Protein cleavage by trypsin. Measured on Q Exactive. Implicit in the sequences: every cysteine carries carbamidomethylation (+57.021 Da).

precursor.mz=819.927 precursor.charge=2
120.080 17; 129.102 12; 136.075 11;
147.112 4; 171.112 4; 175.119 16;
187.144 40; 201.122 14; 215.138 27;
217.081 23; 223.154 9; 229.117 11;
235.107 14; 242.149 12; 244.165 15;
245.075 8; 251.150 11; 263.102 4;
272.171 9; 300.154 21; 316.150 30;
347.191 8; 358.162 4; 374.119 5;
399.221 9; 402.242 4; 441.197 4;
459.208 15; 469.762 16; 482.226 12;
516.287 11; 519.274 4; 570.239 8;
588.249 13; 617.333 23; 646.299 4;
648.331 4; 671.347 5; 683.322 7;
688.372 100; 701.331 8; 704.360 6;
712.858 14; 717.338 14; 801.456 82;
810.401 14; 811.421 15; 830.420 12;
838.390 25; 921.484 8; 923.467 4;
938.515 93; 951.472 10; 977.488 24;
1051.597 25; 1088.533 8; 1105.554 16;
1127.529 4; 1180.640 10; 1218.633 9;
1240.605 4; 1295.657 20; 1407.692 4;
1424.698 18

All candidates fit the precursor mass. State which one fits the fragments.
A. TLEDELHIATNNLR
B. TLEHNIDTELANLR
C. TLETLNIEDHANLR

A = TLEDELHIATNNLR.

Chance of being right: 99%
Fragment assignments: 688.372 y6, 938.515 y8, 801.456 y7, 187.144 a2, 215.138 b2, 1051.597 y9, 838.390 b7, 217.081 ED-CO internal, 617.333 y5, 1295.657 y11, 1424.698 y12, 175.119 y1, 469.762 y8²⁺, 1105.554 b10-H2O, 459.208 b4, 712.858 y12²⁺, 810.401 a7, 588.249 b5, 251.150 LH internal, 516.287 y4, 1180.640 y10, 951.472 b8, 223.154 LH-CO internal, 921.484 y8-NH3, 570.239 b5-H2O, 245.075 ED internal, 701.331 b6, 683.322 b6-H2O, 374.119 EDE internal, 671.347 y6-NH3, 441.197 b4-H2O, 402.242 y3, 648.331 y11²⁺, 1407.692 y12-NH3, 358.162 LED internal